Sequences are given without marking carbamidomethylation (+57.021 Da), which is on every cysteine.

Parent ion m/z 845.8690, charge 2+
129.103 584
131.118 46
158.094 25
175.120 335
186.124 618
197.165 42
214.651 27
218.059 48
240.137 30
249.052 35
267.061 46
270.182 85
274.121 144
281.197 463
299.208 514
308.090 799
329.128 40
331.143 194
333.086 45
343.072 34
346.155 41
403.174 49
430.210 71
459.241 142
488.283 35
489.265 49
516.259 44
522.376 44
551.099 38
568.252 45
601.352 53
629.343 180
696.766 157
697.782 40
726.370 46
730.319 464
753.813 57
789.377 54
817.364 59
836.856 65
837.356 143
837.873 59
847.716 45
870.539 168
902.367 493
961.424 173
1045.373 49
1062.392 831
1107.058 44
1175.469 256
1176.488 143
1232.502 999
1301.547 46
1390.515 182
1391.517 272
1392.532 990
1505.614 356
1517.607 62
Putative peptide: GKLCGLCGDYNYDR
ID confidence: toss-up
Close rivals: GKLCGICGDYNYDR (toss-up)
I/L variants: identical fragment masses.
Precursor neutral mass: 1689.723 Da
Peaks accounted for for the first candidate: 175.12 (y1), 730.32 (y5), 902.37 (y7), 1062.39 (y8), 1175.47 (y9), 1232.50 (y10), 1392.53 (y11), 696.77 (y11^2+), 1505.61 (y12), 817.36 (y13^2+), 186.12 (b2), 299.21 (b3), 459.24 (b4), 516.26 (b5), 629.34 (b6), 789.38 (b7), 961.42 (b9), 158.09 (y1-NH3), 1045.37 (y8-NH3), 281.20 (b3-H2O), 601.35 (a6), 836.86 (p-H2O^2+), 837.36 (p-NH3^2+), 218.06 (internal-CG), 274.12 (internal-LC), 331.14 (internal-LCG), 333.09 (internal-CGD)

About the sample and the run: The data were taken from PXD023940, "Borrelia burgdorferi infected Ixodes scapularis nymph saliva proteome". Experimental condition: organism: Ixodes scapularis; material: saliva. The sample was digested using trypsin. Acquisition instrument: Q Exactive.